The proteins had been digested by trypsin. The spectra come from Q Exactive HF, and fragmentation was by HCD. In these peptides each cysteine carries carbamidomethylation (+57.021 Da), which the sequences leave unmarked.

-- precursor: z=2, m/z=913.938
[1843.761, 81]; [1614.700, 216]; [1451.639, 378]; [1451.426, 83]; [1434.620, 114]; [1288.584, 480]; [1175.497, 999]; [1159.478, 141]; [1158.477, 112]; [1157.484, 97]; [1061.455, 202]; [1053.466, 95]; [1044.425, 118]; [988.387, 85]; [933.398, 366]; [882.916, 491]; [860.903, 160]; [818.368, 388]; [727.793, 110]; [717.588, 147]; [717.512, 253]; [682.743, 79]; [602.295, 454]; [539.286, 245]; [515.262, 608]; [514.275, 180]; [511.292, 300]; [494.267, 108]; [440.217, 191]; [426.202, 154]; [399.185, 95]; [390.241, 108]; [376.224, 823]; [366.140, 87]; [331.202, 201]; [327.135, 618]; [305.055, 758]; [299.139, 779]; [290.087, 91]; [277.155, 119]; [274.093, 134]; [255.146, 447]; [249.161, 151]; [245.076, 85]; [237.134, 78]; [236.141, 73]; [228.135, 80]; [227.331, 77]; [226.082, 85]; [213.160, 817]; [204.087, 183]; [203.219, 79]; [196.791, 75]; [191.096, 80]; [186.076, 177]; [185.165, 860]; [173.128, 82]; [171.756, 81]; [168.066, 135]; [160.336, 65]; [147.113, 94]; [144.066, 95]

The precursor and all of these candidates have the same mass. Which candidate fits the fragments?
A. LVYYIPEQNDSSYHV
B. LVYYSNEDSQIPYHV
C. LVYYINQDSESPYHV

C, LVYYINQDSESPYHV. Matched b and y ions by option: 8 for A, 8 for B and 13 for C.

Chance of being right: 99%
Assigned peaks: a2 185.165, b2 213.160, int IN 228.135, y2-H2O 237.134, int YI-CO 249.161, y2 255.146, int YI 277.155, int YY-CO 299.139, int YY 327.135, b3 376.224, int VYY 426.202, int YYI 440.217, a4 511.292, y4 515.262, b4 539.286, y5 602.295, y7 818.368, y8 933.398, y9-NH3 1044.425, y9 1061.455, y10-H2O 1157.484, y10-NH3 1158.477, y10-NH3+i 1159.478, y10 1175.497, y11 1288.584, y12-NH3 1434.620, y12 1451.639, y13 1614.700